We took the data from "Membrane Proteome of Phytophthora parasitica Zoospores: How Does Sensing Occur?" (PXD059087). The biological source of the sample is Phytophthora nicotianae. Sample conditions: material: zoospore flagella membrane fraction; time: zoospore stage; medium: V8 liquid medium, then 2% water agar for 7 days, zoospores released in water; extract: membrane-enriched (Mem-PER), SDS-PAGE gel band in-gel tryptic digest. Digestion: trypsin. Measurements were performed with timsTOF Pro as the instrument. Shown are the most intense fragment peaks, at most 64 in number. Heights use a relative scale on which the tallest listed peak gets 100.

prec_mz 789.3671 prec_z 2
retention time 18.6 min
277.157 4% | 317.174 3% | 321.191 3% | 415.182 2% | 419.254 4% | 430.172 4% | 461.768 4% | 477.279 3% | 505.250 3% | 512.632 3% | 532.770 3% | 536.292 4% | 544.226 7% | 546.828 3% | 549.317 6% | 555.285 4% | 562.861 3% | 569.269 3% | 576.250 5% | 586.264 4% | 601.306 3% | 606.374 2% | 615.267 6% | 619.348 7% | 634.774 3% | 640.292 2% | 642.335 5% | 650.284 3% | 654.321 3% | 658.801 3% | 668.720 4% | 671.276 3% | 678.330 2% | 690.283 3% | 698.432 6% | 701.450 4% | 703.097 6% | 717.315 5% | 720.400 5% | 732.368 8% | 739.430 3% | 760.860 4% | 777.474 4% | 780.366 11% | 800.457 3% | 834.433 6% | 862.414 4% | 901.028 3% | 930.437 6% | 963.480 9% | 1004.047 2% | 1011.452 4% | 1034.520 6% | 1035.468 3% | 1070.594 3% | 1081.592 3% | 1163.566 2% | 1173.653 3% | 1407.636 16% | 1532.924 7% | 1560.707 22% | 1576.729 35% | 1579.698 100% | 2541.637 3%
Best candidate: GLEDEAENTATSAAAK
How sure: 0.99
Modifications: none | Mass error: -1.3 ppm | Share of listed intensity explained: 19% | Neutral mass: 1576.720 Da | Peptide ends: one end was not made by the enzyme
Peaks accounted for: 415.182 (b4) | 544.226 (b5) | 615.267 (b6) | 619.348 (y7) | 720.400 (y8) | 760.860 (y15(2+)) | 780.366 (p-18(2+)) | 834.433 (y9) | 963.480 (y10) | 1034.520 (y11) | 1163.566 (y12) | 1407.636 (y14)